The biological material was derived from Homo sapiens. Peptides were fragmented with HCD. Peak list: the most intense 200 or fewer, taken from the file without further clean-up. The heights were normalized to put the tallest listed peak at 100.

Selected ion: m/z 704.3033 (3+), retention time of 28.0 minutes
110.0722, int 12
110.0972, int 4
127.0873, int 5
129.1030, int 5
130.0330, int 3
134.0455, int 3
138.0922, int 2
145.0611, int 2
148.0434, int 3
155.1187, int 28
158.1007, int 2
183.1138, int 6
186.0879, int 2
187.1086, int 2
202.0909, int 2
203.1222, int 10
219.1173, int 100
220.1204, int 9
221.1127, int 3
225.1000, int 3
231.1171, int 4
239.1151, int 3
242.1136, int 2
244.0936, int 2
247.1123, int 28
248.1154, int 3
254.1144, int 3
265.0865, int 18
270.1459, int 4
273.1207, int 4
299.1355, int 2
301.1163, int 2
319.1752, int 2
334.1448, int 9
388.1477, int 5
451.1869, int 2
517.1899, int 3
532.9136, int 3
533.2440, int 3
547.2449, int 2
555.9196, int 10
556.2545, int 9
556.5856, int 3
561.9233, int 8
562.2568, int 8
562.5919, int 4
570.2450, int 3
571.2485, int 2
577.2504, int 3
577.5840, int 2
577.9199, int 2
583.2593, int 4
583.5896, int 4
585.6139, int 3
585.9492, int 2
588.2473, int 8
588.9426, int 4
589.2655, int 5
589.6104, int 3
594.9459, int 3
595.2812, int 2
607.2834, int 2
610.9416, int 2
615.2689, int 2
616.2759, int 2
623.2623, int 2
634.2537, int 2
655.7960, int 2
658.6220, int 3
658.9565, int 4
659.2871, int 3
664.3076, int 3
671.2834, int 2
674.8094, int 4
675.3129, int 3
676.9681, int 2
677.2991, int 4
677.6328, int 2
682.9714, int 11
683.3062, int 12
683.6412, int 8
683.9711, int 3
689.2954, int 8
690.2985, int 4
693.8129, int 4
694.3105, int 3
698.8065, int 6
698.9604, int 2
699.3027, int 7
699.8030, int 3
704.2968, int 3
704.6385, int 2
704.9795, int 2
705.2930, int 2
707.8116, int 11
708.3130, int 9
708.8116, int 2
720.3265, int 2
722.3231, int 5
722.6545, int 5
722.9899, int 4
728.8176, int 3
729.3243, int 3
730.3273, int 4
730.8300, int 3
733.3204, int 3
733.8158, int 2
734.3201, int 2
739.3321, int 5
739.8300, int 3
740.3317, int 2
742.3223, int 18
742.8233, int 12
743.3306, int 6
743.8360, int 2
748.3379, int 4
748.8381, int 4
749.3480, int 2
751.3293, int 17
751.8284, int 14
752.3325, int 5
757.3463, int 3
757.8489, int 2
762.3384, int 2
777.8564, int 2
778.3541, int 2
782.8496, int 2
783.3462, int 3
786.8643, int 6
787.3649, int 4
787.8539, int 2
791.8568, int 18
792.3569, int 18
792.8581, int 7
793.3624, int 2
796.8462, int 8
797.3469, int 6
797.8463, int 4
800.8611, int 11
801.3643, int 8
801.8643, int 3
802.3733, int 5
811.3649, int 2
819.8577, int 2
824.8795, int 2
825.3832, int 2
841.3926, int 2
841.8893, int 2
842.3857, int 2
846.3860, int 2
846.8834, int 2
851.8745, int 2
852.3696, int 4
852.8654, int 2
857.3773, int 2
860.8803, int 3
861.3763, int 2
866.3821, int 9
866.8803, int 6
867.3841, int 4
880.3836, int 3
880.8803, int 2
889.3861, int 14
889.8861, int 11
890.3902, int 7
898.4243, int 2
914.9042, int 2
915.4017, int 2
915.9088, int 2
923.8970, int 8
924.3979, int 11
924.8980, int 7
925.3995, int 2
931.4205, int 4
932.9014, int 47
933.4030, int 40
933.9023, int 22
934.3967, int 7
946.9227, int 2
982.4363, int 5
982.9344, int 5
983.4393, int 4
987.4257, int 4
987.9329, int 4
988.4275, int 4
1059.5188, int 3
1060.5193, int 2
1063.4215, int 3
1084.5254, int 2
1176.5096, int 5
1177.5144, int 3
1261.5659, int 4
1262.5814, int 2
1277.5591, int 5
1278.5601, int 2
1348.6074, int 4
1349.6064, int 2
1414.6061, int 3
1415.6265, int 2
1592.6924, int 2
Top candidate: M[Oxidation]VSGQDESSDKEITHSVMD
Estimated probability: 99%
Calculated monoisotopic mass: 2109.8831 Da | Precursor mass error: +2.4 ppm | Bonds covered: 14 of 18 | Protein match: Protein DDI1 homolog 1 (DDI1, Q8WTU0) | Location: 372-390 | Species: Homo sapiens | Precursor neutral mass: 2109.888 Da | Order taken from the database: S8-D10, E12-I13, S16-V17
Peaks accounted for: 110.0722 imm. H, 134.0455 y1, 145.0611 SG internal, 183.1138 b2-CH4SO, 186.0879 GQ internal, 187.1086 VS internal, 203.1222 VM-CO internal, 219.1173 a2, 220.1204 a2 iso1, 225.1000 HS internal, 231.1171 VM internal, 239.1151 TH internal, 244.0936 QD internal, 247.1123 b2, 248.1154 b2 iso1, 265.0865 y2, 270.1459 b3-CH4SO, 273.1207 SGQ internal, 301.1163 GQD internal, 334.1448 b3, 388.1477 SGQD internal, 451.1869 y4, 588.2473 y5, 634.2537 b6, 671.2834 y6-H2O, 674.8094 y12++, 675.3129 y12++ iso1, 682.9714 prec-CH4SO+++, 683.3062 prec-CH4SO+++ iso1, 683.6412 prec-CH4SO+++ iso2, 683.9711 prec-CH4SO+++ iso3, 689.2954 y6, 690.2985 y6 iso1, 699.3027 b7-CH4SO, 730.3273 y13-H2O++, 730.8300 y13-H2O++ iso1, 739.3321 y13++, 739.8300 y13++ iso1, 740.3317 y13++ iso2, 762.3384 b14++, 796.8462 y14++, 797.3469 y14++ iso1, 797.8463 y14++ iso2, 851.8745 y15-H2O++, 860.8803 y15++, 861.3763 y15++ iso1, 880.3836 y16-H2O++, 880.8803 y16-H2O++ iso1, 889.3861 y16++, 889.8861 y16++ iso1, 890.3902 y16++ iso2, 914.9042 b17-H2O++, 915.4017 b17-H2O++ iso1, 915.9088 b17-H2O++ iso2, 931.4205 y8, 932.9014 y17++, 933.4030 y17++ iso1, 933.9023 y17++ iso2, 934.3967 y17++ iso3, 982.4363 y18++, 982.9344 y18++ iso1, 983.4393 y18++ iso2, 1059.5188 y9, 1060.5193 y9 iso1, 1348.6074 y12, 1349.6064 y12 iso1, 1592.6924 y14